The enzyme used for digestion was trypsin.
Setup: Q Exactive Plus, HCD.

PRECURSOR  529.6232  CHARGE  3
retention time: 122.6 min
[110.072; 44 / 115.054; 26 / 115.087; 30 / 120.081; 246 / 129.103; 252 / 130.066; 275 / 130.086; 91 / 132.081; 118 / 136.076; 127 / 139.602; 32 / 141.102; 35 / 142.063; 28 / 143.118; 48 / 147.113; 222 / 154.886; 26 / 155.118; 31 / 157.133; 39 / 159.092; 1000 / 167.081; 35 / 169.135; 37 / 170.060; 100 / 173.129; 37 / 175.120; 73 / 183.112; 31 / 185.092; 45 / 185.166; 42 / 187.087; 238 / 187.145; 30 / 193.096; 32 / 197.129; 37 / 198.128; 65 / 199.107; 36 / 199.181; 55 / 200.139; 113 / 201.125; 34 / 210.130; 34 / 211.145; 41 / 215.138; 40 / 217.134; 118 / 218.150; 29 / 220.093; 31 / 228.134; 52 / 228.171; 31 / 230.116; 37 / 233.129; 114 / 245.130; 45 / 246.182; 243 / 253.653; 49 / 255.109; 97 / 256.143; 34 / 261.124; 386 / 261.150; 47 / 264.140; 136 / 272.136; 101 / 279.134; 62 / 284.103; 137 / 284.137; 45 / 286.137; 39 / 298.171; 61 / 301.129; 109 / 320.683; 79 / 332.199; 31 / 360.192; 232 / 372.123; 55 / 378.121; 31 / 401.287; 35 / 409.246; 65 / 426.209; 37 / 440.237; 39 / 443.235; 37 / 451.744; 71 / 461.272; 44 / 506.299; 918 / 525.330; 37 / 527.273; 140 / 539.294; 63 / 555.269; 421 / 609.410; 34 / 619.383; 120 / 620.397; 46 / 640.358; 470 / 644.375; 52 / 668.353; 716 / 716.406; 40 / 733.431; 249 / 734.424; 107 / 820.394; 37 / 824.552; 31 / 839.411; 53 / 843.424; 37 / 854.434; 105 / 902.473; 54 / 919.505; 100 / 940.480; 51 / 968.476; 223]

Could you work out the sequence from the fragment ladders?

For precursor m/z 529.6232 and charge 3+: neutral mass 1585.848 Da.

y-ion series, C-terminus onward, starting at 19.018 (water plus a proton):
y1 147.113: +128.095 = K
y2 246.182: +99.069 = V
y3 409.246: +163.064 = Y
y4 506.299: +97.053 = P
y5 619.383: +113.084 = L/I
y6 733.431: +114.048 = N
y7 919.505: +186.074 = W
Whole peptide (MH+) minus the last y ion: 667.35 = a stretch of undetermined residues

Take a proton (1.007) as the start and read the b series from the N-terminus:
b2 272.136: +271.129 = a gap (could be D + R, in either order)
b4 555.269: +283.133 = a gap (could be P + W, in either order)
b5 668.353: +113.084 = L/I
b6 854.434: +186.081 = W
b7 968.476: +114.042 = N

Together the steps give <gap 271.129><gap 283.133>LWNLPYVK, with each open stretch written as its mass. Leu and Ile weigh the same, so both are written L.

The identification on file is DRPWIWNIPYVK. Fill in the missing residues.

271.129 = DR (calculated 271.128)
283.133 = PW (calculated 283.132)
Its calculated mass is 1585.841 Da, and the precursor gives 1585.848.

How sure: very strong
Ion assignments: 129.103 [y1-H2O], 130.086 [y1-NH3], 136.076 [Y immonium], 147.113 [y1], 159.092 [W immonium], 200.139 [internal NI-CO], 211.145 [internal IP], 228.134 [internal NI], 228.171 [y2-H2O], 233.129 [internal PY-CO], 246.182 [y2], 253.653 [y4++], 255.109 [b2-NH3], 261.124 [internal PY], 272.136 [b2], 301.129 [internal WN], 360.192 [internal PYV], 409.246 [y3], 451.744 [y7-NH3++], 506.299 [y4], 527.273 [a4], 555.269 [b4], 619.383 [y5], 640.358 [a5], 668.353 [b5], 716.406 [y6-NH3], 733.431 [y6], 854.434 [b6], 902.473 [y7-NH3], 919.505 [y7], 940.480 [a7], 968.476 [b7]